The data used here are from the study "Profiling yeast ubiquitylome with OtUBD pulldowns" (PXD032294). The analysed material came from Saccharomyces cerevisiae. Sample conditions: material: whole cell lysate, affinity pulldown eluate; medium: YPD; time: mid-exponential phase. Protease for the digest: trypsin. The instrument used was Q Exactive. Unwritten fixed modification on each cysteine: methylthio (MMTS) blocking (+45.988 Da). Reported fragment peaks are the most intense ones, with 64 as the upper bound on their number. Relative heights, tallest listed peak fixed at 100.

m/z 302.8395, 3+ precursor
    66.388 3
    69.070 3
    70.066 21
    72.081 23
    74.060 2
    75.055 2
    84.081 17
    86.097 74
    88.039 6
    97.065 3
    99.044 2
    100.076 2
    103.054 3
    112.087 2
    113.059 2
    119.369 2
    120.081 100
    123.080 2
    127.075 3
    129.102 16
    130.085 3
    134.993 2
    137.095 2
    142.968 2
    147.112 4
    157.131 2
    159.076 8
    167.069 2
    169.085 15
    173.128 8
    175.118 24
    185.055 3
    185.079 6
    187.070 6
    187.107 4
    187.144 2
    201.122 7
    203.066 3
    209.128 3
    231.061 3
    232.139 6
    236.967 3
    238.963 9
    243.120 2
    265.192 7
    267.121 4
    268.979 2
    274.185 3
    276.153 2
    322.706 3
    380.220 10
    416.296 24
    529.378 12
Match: FDDILKR (95%)
Modifications: none
Precursor mass error: -0.4 ppm
Backbone bonds with an ion: 5 of 6
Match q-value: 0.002
Source protein: Transcriptional activator protein UGA3 (UGA3, P26370)
Position in protein: 479-485
Taxon: Saccharomyces cerevisiae
Stretches of unproven order: L5-K6
Identified fragments:
  84.081 immonium K-NH3
  86.097 immonium L/I
  88.039 immonium D
  112.087 immonium R-NH3
  120.081 immonium F
  175.118 y1
  203.066 internal DD-CO
  231.061 internal DD
  265.192 y4++
  322.706 y5++
  380.220 y6++
  416.296 y3
  529.378 y4